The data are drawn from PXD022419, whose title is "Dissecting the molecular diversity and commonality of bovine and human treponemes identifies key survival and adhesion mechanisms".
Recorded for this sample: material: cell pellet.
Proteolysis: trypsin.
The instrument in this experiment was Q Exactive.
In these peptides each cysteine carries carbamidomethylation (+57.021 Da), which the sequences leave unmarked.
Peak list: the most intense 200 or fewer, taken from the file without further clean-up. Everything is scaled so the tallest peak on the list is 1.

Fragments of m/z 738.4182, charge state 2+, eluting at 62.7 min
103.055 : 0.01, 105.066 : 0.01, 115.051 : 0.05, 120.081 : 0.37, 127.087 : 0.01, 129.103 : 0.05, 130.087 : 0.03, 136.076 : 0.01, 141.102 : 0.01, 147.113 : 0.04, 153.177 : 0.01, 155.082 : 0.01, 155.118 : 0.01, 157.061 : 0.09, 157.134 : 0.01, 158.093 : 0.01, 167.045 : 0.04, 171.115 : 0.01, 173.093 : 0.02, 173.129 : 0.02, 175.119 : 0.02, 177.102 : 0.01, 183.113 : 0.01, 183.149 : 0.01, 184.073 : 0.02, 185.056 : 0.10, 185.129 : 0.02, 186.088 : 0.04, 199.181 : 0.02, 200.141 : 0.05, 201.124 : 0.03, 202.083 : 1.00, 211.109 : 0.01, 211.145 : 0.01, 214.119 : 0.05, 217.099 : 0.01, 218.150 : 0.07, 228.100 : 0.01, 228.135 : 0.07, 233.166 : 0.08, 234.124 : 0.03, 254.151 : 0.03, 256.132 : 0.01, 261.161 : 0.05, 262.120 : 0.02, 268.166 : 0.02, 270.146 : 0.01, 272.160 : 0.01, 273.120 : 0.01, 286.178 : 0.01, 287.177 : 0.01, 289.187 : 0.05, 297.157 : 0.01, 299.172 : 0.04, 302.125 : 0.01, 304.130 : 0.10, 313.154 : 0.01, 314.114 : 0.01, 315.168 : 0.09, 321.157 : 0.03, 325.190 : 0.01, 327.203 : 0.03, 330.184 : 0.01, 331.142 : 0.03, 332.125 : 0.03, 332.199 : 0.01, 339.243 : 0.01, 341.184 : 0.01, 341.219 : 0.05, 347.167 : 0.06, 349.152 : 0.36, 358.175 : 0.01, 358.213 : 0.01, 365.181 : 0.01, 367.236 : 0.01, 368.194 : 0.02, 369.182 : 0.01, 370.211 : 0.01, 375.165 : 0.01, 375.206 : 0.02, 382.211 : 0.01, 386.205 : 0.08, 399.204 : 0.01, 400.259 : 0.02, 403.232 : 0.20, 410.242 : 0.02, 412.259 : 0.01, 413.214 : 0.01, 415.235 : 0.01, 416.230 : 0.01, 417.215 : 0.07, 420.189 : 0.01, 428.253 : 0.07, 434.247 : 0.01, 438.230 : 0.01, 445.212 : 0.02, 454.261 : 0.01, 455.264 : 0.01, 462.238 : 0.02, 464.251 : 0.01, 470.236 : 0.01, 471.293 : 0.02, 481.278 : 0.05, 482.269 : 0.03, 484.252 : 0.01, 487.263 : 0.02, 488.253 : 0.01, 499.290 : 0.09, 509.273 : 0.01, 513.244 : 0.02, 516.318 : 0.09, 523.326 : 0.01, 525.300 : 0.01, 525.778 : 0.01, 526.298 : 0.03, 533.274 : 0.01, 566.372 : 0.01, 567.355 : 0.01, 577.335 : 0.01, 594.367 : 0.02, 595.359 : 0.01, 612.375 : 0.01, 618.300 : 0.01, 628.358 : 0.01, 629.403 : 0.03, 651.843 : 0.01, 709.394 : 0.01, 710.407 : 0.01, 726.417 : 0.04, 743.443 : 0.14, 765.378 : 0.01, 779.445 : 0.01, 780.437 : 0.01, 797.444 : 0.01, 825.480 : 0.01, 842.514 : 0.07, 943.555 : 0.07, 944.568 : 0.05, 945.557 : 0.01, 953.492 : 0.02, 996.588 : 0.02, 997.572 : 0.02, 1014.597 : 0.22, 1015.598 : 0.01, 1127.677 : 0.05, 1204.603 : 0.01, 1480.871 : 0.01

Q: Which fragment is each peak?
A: 147.11 y1; 218.15 y2; 289.19 y3; 403.23 y4; 516.32 y5; 629.40 y6; 743.44 y7; 842.51 y8; 943.56 y9; 1014.60 y10; 1127.68 y11; 202.08 b2; 349.15 b3; 462.24 b4; 533.27 b5; 129.10 y1-H2O; 130.09 y1-NH3; 200.14 y2-H2O; 201.12 y2-NH3; 272.16 y3-NH3; 386.21 y4-NH3; 499.29 y5-NH3; 612.38 y6-NH3; 726.42 y7-NH3; 825.48 y8-NH3; 996.59 y10-H2O; 997.57 y10-NH3; 184.07 b2-H2O; 185.06 b2-NH3; 331.14 b3-H2O; 332.13 b3-NH3; 445.21 b4-NH3; 321.16 a3; 155.08 internal AT-H2O; 157.13 internal LA-CO; 158.09 internal NA-CO; 173.09 internal AT; 185.13 internal LA; 186.09 internal NA; 214.12 internal VN; 228.14 internal NL; 233.17 internal FL-CO; 234.12 internal NF-CO; 261.16 internal FL; 262.12 internal NF; 268.17 internal LAT-H2O; 286.18 internal LAT; 297.16 internal TVN-H2O; 299.17 internal INA; 315.17 internal TVN; 327.20 internal VNL; 332.20 internal FLA; 341.22 internal NLI; 370.21 internal INAA; 375.21 internal NFL; 412.26 internal LINA; 428.25 internal TVNL; 455.26 internal NLIN; 120.08 F immonium; 1015.60 y10 iso1

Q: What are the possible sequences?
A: SNFLATVNLINAAK - secure

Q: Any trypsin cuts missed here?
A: None present.